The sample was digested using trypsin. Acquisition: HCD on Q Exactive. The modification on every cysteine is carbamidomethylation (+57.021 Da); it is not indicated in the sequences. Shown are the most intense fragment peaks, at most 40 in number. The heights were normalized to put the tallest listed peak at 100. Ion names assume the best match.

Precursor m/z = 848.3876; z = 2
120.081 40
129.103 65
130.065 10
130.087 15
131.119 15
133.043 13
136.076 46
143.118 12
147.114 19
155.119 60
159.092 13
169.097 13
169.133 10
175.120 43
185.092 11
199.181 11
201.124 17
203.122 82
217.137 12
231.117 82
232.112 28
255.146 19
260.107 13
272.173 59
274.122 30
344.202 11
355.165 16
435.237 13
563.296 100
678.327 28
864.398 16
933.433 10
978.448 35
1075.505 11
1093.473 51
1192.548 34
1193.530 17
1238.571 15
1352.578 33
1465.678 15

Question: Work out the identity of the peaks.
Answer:
m/z 175.120: y1 +R
m/z 272.173: y2 +P
m/z 435.237: y3 +Y
m/z 563.296: y5 +GA
m/z 678.327: y6 +D
m/z 864.398: y7 +W
m/z 978.448: y8 +N
m/z 1093.473: y9 +D
m/z 1192.548: y10 +V
m/z 1352.578: y11 +C
m/z 231.117: b2 +VM
m/z 344.202: b3 +I
m/z 255.146: y2-NH3
m/z 203.122: a2
m/z 232.112: int. CV-CO
m/z 260.107: int. CV
m/z 274.122: int. IC
m/z 133.043: Imm-C(cam)
m/z 136.076: Imm-Y
m/z 159.092: Imm-W

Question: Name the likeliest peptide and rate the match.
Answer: VMICVDNWDGAYPR
Certainty: confident
Also possible: none